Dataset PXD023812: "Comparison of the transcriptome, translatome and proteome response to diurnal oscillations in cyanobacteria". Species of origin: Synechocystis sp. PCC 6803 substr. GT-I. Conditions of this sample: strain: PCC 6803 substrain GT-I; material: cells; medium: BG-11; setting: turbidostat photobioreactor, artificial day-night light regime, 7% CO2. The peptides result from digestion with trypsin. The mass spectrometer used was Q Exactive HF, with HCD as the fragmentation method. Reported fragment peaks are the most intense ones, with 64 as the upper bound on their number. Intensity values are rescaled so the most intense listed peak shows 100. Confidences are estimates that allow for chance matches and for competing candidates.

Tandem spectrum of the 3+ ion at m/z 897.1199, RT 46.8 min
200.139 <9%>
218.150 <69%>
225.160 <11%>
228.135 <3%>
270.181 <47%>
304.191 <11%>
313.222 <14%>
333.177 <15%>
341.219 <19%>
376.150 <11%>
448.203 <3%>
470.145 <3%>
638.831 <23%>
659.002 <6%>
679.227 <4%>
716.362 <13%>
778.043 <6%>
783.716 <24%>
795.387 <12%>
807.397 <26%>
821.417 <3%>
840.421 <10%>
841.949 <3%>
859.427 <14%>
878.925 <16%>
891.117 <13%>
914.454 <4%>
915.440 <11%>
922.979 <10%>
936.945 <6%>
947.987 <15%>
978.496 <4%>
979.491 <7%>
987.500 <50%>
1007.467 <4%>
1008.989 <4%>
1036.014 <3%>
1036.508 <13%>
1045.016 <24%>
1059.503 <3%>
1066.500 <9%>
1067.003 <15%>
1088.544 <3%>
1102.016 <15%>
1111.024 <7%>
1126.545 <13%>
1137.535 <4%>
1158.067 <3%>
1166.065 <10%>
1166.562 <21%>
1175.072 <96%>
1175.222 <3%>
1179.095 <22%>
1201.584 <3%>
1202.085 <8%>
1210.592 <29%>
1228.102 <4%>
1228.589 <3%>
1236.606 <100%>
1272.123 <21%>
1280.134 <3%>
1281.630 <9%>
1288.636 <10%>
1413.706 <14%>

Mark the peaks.
218.150 -> y2 +AK; 333.177 -> y3 +D; 448.203 -> y4 +D; 795.387 -> y7 +FSL; 1007.467 -> y9 +PD; 638.831 -> y11++ +LR; 922.979 -> y16++; 987.500 -> y17++ +E; 1045.016 -> y18++ +N[+0.9840]; 1126.545 -> y19++ +Y; 1175.072 -> y20++ +P; 1210.592 -> y21++ +A; 807.397 -> y21+++; 840.421 -> y22+++ +V; 1288.636 -> y23++ +G; 859.427 -> y23+++; 270.181 -> b3 +LGV; 341.219 -> b4 +A; 716.362 -> b7 +PYN[+0.9840]; 1088.544 -> b10 +ESR; 1413.706 -> b13 +PVE; 841.949 -> b15++ +LR; 947.987 -> b17++ +PD; 1179.095 -> b21++; 1236.606 -> b22++ +D; 1272.123 -> b23++ +A; 200.139 -> y2-H2O; 978.496 -> y17-H2O++; 1036.014 -> y18-H2O++; 1036.508 -> y18-NH3++; 1166.065 -> y20-H2O++; 1166.562 -> y20-NH3++; 1201.584 -> y21-H2O++; 1202.085 -> y21-NH3++; 1228.102 -> b22-NH3++; 313.222 -> a4; 891.117 -> prec-H2O+++; 228.135 -> internal-GVA; 376.150 -> internal-PYN[+0.9840]

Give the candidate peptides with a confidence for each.
LGVAPYN[+0.9840]ESRPVELRPDFSLDDAK (0.99)